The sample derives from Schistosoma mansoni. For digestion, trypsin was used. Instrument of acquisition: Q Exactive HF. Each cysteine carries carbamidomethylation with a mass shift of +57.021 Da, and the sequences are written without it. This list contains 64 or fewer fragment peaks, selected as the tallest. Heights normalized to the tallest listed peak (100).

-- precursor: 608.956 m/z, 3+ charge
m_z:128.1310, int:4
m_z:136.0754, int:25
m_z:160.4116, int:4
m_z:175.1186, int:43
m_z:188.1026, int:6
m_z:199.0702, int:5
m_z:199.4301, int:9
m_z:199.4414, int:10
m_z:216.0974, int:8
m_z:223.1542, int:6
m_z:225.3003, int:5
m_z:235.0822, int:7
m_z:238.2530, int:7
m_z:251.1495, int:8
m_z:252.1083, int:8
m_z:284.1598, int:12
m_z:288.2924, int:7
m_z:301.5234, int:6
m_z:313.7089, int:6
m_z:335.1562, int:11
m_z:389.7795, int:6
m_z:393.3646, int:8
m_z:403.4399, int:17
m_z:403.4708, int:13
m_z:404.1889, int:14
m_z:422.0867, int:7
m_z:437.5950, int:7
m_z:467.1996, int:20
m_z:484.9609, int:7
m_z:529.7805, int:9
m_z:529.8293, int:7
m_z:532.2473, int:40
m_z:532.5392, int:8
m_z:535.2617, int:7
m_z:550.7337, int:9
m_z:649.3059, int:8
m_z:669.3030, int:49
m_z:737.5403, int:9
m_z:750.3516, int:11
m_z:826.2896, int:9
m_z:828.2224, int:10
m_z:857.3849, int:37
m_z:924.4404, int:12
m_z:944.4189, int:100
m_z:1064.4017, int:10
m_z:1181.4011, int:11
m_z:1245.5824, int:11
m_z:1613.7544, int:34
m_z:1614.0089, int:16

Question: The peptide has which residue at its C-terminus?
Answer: Arginine, symbol R.

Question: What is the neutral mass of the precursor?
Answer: Using (m/z − 1.00728) × 3, the mass is 1823.846 Da.

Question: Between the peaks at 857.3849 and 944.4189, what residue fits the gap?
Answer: Difference 87.0340, in line with serine (S) (residue mass 87.0320).

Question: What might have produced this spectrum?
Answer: NTNHLSTISSTHQNDR - 99%

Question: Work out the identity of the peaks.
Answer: [(175.12, "y1"), (188.10, "a2"), (199.07, "b2-NH3"), (216.10, "b2"), (223.15, "int. HL-CO"), (251.15, "int. HL"), (252.11, "int. NH"), (335.16, "y5^2"), (404.19, "y3"), (467.20, "b4"), (532.25, "y4"), (649.31, "b6-H2O"), (669.30, "y5"), (750.35, "b7-H2O"), (857.38, "y7"), (944.42, "y8"), (1245.58, "y11")]

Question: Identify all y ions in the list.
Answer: y1, y3, y4, y5, y7, y8 and y11.

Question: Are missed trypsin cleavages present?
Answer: No.